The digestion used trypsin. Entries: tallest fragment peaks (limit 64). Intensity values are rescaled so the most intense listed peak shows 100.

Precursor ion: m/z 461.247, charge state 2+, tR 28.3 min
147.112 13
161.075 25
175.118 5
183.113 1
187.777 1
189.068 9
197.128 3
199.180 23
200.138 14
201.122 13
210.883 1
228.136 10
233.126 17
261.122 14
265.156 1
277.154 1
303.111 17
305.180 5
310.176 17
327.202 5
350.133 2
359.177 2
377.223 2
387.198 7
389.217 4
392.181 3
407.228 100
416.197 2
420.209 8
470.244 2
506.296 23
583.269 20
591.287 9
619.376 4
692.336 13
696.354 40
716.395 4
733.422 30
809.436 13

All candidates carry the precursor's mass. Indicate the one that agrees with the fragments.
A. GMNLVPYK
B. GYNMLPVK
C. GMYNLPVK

GMNLVPYK (A).

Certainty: 99%
Annotated peaks: y1 147.11 | a2 161.08 | b2 189.07 | internal-VP 197.13 | internal-NL-CO 200.14 | internal-NL 228.14 | internal-PY-CO 233.13 | internal-PY 261.12 | b3 303.11 | y2 310.18 | internal-NLV 327.20 | internal-MNL 359.18 | y3-H2O 389.22 | y3 407.23 | b4 416.20 | y4 506.30 | y5 619.38 | y6-NH3 716.40 | y6 733.42